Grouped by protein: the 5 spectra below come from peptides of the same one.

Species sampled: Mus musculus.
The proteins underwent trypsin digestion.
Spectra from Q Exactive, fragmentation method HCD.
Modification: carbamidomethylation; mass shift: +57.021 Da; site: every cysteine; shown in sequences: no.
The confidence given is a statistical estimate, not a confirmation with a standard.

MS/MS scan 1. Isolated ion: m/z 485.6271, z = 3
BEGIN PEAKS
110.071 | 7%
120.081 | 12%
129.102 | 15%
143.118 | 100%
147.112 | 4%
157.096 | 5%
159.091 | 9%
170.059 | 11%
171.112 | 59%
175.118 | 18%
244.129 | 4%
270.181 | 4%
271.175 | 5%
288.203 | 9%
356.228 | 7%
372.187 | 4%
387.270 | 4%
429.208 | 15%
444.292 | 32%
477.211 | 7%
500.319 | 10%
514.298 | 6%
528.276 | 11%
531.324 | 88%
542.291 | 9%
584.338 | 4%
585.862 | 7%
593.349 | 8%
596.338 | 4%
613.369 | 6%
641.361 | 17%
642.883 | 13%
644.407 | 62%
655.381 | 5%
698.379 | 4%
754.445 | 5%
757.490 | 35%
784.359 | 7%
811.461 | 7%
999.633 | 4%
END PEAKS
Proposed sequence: AVVGEK[GG]ILSGVIR
Probability: 99%
Matched peaks:
ion	m/z
int. VG-CO	129.102
a2	143.118
int. VG	157.096
b2	171.112
y1	175.118
int. SGV	244.129
b3	270.181
y2-NH3	271.175
y2	288.203
int. K[GG]I	356.228
int. EK[GG]	372.187
y3	387.270
int. GEK[GG]	429.208
y4	444.292
y8²⁺	500.319
y5-NH3	514.298
int. VGEK[GG]	528.276
y5	531.324
int. GEK[GG]I	542.291
b11²⁺	584.338
y10²⁺	593.349
y11²⁺	642.883
y6	644.407
b6	698.379
y7	757.490
b7	811.461
y8	999.633

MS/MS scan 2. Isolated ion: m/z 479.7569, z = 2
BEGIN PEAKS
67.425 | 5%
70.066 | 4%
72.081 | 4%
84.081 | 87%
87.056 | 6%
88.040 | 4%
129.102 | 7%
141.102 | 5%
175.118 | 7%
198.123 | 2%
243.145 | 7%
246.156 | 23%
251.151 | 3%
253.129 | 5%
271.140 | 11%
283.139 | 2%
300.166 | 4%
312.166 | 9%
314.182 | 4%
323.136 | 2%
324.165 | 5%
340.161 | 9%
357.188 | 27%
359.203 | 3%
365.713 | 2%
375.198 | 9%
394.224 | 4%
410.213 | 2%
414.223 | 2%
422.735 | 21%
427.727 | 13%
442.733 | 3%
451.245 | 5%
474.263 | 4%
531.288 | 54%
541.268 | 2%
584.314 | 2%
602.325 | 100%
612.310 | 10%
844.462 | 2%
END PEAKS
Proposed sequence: NK[GG]AGVEAR
Probability: 99%
Matched peaks:
ion	m/z
imm. V	72.081
a1	87.056
y1	175.118
y2	246.156
int. K[GG]A	314.182
b2-NH3	340.161
b2	357.188
y3	375.198
b3-H2O	410.213
y7-NH3²⁺	414.223
y7²⁺	422.735
y4	474.263
y5	531.288
b5	584.314
y6	602.325
y7	844.462

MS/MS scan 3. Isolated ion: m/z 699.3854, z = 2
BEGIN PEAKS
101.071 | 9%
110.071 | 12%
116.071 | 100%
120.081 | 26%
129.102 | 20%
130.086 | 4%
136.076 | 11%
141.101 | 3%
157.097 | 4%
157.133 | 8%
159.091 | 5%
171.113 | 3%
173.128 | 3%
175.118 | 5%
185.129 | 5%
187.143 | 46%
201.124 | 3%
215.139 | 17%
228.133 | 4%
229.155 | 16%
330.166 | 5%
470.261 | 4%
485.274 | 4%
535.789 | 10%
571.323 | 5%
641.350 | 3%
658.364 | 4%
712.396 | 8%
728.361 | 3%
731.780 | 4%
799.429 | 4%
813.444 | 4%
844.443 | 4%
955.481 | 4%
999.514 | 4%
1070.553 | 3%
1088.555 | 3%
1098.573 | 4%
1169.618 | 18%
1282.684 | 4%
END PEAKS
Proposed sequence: TLDQK[GG]LEGVALP
Probability: 99%
Matched peaks:
ion	m/z
imm. Q	101.071
y1	116.071
int. GV-CO	129.102
int. GV	157.097
int. AL-CO	157.133
int. VA	171.113
int. AL	185.129
a2	187.143
b2	215.139
int. GVA	228.133
y2	229.155
b3	330.166
int. K[GG]LE	485.274
b6	813.444
b8	999.514
b9	1098.573
b10	1169.618
b11	1282.684

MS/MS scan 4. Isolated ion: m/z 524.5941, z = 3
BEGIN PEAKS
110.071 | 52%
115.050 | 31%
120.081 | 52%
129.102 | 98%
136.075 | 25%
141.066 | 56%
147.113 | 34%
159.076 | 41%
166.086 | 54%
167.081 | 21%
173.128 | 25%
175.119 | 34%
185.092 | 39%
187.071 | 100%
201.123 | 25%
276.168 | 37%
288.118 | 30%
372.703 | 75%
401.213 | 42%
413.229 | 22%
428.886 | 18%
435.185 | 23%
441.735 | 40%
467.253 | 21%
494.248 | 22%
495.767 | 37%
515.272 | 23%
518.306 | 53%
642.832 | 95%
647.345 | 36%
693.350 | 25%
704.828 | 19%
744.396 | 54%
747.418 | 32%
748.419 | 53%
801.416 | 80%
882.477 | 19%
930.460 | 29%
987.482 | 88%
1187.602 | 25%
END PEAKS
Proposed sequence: ADTPSLGEGPEK[GG]TR
Probability: 99%
Matched peaks:
ion	m/z
a2	159.076
int. PS-H2O	167.081
int. SL-CO	173.128
y1	175.119
int. PS	185.092
b2	187.071
int. SL	201.123
y2	276.168
b3	288.118
y5²⁺	372.703
y6²⁺	401.213
y11³⁺	428.886
y8²⁺	494.248
y3	518.306
y11²⁺	642.832
y4	647.345
y12²⁺	693.350
y5	744.396
y6	801.416
y7	930.460
y8	987.482
y10	1187.602

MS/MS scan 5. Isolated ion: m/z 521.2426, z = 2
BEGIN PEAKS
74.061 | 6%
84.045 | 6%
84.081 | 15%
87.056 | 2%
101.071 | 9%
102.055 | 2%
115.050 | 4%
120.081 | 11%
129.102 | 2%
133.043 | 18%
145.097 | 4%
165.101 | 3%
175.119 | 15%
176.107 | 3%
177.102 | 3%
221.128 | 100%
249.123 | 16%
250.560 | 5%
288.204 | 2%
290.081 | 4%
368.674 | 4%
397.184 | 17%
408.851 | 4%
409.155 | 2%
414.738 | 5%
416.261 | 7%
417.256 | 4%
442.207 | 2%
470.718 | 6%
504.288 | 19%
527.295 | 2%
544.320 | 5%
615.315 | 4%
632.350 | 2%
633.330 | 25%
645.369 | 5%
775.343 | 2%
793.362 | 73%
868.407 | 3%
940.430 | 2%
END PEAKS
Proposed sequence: TFCESK[GG]R
Probability: 99%
Matched peaks:
ion	m/z
a1	74.061
imm. E-H2O	84.045
imm. E	102.055
imm. F	120.081
imm. C(cam)	133.043
y1	175.119
a2	221.128
b2	249.123
int. CE	290.081
y5²⁺	397.184
b3	409.155
y2	417.256
y6²⁺	470.718
y3	504.288
y4-H2O	615.315
y4	633.330
y5	793.362
y6	940.430

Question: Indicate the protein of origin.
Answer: Syntaxin-binding protein 2 (Stxbp2, Q64324).

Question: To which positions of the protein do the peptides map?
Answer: AVVGEKILSGVIR (8-20), ADTPSLGEGPEKTR (214-227), TFCESKR (309-315), NKAGVEAR (522-529), TLDQKLEGVALP (582-593).

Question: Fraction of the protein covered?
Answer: Sequence coverage is 9% (54 of 593 residues).